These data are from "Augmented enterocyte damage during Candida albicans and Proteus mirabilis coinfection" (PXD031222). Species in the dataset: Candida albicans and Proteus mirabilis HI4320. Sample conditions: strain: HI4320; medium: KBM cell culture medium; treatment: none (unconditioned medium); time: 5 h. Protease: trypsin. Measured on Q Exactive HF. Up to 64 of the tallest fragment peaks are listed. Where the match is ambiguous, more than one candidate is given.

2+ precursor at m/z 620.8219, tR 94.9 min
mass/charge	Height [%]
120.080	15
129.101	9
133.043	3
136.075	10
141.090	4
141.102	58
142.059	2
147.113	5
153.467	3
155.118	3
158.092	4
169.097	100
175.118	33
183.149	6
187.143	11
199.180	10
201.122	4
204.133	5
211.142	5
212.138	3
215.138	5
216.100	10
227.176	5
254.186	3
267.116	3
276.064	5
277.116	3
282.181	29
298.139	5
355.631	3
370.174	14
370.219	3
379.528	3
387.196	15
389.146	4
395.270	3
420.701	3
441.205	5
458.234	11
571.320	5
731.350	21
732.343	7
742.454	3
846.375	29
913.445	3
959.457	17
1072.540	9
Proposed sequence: (+26)-AALIDC(cam)LAPDR, probability 0.85
Modifications: an acetaldehyde adduct on the N-terminus and carbamidomethylation on C6
Calculated monoisotopic mass: 1239.6282 Da
Explained intensity: 74%
Source protein: Outer membrane protein A (ompA, B4EVD6)
Protein positions: 334-344
Species: Proteus mirabilis
Precursor neutral mass: 1239.629 Da
Peak labels: y1 = 175.118; y3 = 387.196; y4 = 458.234; y5 = 571.320; y6 = 731.350; y7 = 846.375; y8 = 959.457; y9 = 1072.540; b2 = 169.097; b3 = 282.181; b4 = 395.270; y1-17 = 158.092; y3-17 = 370.174; y4-17 = 441.205; a2 = 141.102; a3 = 254.186; int. LI-28 = 199.180; int. LI = 227.176; int. DC(cam) = 276.064; int. IDC(cam) = 389.146; imm. C(cam) = 133.043